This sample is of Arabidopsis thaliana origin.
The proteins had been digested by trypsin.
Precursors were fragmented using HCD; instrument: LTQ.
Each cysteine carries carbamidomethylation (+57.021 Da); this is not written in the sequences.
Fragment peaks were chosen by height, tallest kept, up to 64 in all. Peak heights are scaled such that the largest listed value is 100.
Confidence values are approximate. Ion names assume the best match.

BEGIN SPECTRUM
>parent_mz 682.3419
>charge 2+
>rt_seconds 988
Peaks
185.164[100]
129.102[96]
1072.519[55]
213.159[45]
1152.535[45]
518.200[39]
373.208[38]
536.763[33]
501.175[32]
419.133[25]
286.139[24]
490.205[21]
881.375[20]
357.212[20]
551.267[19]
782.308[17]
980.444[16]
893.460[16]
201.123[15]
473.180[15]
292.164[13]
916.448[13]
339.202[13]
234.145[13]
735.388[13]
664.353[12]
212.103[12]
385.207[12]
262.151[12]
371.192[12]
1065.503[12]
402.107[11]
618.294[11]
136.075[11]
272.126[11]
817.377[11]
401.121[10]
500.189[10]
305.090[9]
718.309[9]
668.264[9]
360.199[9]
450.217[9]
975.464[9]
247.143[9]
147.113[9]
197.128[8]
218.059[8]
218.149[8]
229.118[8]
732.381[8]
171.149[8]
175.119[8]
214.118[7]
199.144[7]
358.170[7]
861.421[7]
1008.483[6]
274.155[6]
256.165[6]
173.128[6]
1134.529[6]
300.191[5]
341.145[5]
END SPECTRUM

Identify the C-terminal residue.
It is arginine (R).

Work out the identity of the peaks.
175.119 -> y1 +R | 360.199 -> y3 +GQ | 732.381 -> y6 +QML | 861.421 -> y7 +E | 975.464 -> y8 +N | 1072.519 -> y9 +P | 536.763 -> y9^2 | 618.294 -> y10^2 +Y | 292.164 -> b2 +KY | 274.155 -> b2-H2O | 136.075 -> immonium Y

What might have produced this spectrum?
KYPNEQMLGQR 99%